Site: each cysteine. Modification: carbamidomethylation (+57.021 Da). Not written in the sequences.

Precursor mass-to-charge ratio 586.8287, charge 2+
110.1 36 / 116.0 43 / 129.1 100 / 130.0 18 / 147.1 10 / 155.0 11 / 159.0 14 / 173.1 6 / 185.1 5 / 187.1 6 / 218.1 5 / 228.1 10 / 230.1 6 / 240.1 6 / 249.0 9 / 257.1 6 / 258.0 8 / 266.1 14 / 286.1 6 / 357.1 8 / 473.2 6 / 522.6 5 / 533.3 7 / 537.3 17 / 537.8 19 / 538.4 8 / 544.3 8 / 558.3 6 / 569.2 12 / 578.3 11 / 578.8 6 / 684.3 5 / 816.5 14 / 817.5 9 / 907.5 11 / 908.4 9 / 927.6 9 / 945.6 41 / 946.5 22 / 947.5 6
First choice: VKEEE(+14.02)AALAAK, low, 45%; alternatively VKEE(+14.02)EAALAAK, low, 45%; alternatively anything else, very low, 10%
Same sequence; the site is what is uncertain.
Protein's organism: Homo sapiens; Observed mass: 1171.643 Da
Ion assignments (top candidate): 129.1 = y1-H2O, 945.6 = y9, 946.5 = y9 13C, 537.8 = y10^2+, 816.5 = y8, 147.1 = y1, 228.1 = b2, 927.6 = a9 or y9-H2O, 357.1 = b3, 544.3 = y6, 218.1 = y2

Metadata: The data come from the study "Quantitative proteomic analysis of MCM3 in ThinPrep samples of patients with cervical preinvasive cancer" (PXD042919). The sample material stems from Homo sapiens. Pilot clinical proteomics study testing whether proteins measured in residual ThinPrep cervical cytology samples (notably MCM3 and EVPL) can discriminate women with no lesion (NILM), ASC-US and low-grade lesion or worse (≥LSIL). These runs are the label-free DDA shotgun analyses of individual patient ThinPrep samples, measured in monthly batches on two Orbitrap instruments; targeted PRM was used for quantification. Experimental condition: material: cervical cytology cells (ThinPrep liquid-based sample); method: Orbitrap Fusion, DDA. Protease used: trypsin. Low-resolution MS/MS; allow 0.5 m/z on fragment masses.